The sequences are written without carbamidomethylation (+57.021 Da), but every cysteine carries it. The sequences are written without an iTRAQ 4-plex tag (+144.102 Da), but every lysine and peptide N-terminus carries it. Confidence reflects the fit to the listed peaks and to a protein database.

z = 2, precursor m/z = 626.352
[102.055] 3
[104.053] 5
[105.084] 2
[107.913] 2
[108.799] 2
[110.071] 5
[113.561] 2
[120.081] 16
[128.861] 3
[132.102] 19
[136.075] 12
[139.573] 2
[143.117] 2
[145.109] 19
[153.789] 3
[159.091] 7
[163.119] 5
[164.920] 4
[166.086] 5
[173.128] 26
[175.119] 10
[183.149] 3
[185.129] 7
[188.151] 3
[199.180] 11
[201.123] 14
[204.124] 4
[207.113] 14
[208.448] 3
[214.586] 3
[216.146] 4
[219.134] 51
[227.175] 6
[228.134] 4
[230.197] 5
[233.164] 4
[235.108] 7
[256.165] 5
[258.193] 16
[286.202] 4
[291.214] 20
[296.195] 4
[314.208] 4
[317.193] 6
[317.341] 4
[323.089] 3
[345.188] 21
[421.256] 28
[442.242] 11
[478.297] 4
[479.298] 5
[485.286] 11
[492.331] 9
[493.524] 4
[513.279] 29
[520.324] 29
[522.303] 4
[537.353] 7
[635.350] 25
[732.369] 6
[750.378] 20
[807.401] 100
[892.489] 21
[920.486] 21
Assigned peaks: 132.10 y1 | 219.13 y2 | 732.37 y7 | 258.19 b1 | 421.26 b2 | 520.32 b3 | 635.35 b4 | 750.38 b5 | 807.40 b6 | 920.49 b7 | 201.12 y2-H2O | 314.21 y3-H2O | 230.20 a1 | 492.33 a3 | 892.49 a7 | 199.18 LI-CO internal | 227.18 LI internal | 136.08 imm(Y) | 145.11 tag ion
First choice: IYVDDGLISL
Estimated confidence: very high
Chemical formula: C55[13C]3H94N11[15N]O18; Matched intensity: 58%; Bond coverage: 9 of 9; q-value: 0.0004; Species: Mus musculus; Observed mass: 1250.689 Da; Cleavage: one end was not made by the enzyme; Residues the ladder does not order: none

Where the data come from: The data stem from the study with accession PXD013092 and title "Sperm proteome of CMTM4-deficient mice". Source species: Mus musculus. Sample conditions: material: sperm; itraq mix: Cmtm4 knockout and wild type. The protease used was trypsin. Instrument = Q Exactive.